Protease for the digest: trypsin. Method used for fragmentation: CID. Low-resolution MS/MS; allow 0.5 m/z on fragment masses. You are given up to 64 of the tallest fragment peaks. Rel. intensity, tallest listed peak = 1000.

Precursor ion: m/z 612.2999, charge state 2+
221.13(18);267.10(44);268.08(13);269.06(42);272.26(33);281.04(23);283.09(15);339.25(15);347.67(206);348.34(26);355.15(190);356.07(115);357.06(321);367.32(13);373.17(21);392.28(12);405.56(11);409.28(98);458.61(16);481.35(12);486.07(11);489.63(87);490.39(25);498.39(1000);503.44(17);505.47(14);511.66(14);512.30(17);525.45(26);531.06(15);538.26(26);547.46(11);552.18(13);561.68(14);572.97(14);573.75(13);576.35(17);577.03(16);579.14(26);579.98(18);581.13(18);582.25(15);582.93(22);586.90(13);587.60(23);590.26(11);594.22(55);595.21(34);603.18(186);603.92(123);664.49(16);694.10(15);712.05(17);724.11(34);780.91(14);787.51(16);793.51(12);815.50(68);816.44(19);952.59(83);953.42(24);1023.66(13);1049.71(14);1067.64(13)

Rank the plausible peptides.
IDWDREHPR
ID confidence: high

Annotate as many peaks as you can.
mz,ion
272.26,y2
347.67,y5(2+)
409.28,y3
489.63,y7-H2O(2+)
498.39,y7(2+)
525.45,b8(2+)
538.26,y4
603.18,precursor-H2O(2+)
815.50,b6
816.44,b6 isotope
952.59,b7
953.42,b7 isotope

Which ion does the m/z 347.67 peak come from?
The m/z 347.67 peak is y5(2+), meaning the last 5 residues (REHPR), charge 2+.